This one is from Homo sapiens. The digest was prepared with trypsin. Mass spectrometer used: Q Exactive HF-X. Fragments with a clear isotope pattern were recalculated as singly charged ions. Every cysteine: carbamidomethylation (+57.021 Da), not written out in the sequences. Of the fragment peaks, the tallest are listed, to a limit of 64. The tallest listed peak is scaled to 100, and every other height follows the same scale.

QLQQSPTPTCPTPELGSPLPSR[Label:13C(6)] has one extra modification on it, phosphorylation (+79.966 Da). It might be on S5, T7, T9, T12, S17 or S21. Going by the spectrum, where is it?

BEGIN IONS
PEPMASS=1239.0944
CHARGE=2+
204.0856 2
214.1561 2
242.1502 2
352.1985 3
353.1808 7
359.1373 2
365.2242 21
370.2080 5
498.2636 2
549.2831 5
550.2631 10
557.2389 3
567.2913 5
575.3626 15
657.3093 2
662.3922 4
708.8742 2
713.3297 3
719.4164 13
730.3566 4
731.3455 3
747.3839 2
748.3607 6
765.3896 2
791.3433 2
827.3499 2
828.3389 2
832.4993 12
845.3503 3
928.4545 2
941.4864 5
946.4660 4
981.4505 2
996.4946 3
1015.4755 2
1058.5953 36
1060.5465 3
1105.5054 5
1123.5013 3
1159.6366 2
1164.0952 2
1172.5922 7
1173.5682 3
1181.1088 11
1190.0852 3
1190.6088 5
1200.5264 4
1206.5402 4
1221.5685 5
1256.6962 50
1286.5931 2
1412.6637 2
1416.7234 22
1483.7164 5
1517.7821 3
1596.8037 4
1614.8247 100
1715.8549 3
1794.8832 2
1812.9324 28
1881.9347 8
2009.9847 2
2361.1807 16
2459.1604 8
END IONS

The observation of y16 at 1715.8549 and y17 at 1812.9324 is consistent with S5 and inconsistent with T7. What is seen for y15 at 1614.8247, y16 at 1715.8549 and y17 at 1812.9324 fits S5 and does not fit T9. y12 at 1256.6962, y15 at 1614.8247 and y17 at 1812.9324 can be matched with the modification on S5, but not with it on T12. Site = S5; peptide = QLQQS[Phospho]PTPTCPTPELGSPLPSR[Label:13C(6)].

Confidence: near certain, 99%
Labelled peaks: 365.22 (y3), 575.36 (y5), 662.39 (y6), 719.42 (y7), 832.50 (y8), 1058.60 (y10), 1159.64 (y11), 1256.70 (y12), 1416.72 (y13), 708.87 (y13^2), 1517.78 (y14), 1614.82 (y15), 1715.85 (y16), 1812.93 (y17), 242.15 (b2), 370.21 (b3), 498.26 (b4), 1596.80 (y15-H2O), 1881.93 (y18-H3PO4), 941.49 (y18-H3PO4^2), 981.45 (y18-H2O^2), 2009.98 (y19-H3PO4), 352.20 (b3-H2O), 353.18 (b3-NH3), 567.29 (b5-H3PO4), 765.39 (b7-H3PO4), 845.35 (b7-H2O), 214.16 (a2), 359.14 (PTC internal), 557.24 (PTPTC internal)